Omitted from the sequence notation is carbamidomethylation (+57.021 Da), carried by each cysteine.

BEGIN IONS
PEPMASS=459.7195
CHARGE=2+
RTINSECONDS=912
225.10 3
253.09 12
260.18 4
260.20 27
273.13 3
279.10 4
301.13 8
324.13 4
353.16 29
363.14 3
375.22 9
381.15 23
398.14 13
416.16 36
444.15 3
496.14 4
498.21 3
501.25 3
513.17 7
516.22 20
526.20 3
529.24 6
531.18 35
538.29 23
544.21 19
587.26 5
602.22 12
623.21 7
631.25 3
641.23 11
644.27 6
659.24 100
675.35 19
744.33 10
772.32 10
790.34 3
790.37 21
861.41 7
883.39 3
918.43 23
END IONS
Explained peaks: {"260.20": "y2+ +LK", "375.22": "y3+ +D", "538.29": "y4+ +Y", "675.35": "y5+ +H", "790.37": "y6+ +D", "861.41": "y7+ +A", "381.15": "b4+", "544.21": "b5+ +Y", "659.24": "b6+ +D", "772.32": "b7+ +L", "363.14": "b4-H2O+", "526.20": "b5-H2O+", "641.23": "b6-H2O+", "353.16": "a4+", "516.22": "a5+", "631.25": "a6+", "744.33": "a7+", "918.43": "precursor+", "225.10": "internal-DH-CO", "253.09": "internal-DH", "273.13": "internal-HY-CO", "279.10": "internal-YD", "301.13": "internal-HY", "324.13": "internal-ADH", "416.16": "internal-DHY", "529.24": "internal-HYDL", "531.18": "internal-DHYD"}
First choice: GADHYDLK
Reliability: 0.99
Calculated monoisotopic mass: 917.4243 Da | Matched intensity: 87% | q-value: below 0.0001 | Precursor neutral mass: 917.424 Da | Stretches of unproven order: none

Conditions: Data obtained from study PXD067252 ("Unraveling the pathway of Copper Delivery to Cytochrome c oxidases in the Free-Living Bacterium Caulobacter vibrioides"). The sample was sourced from Caulobacter vibrioides NA1000. The protein sample was treated with trypsin for digestion. Mass spectrometer: timsTOF Pro.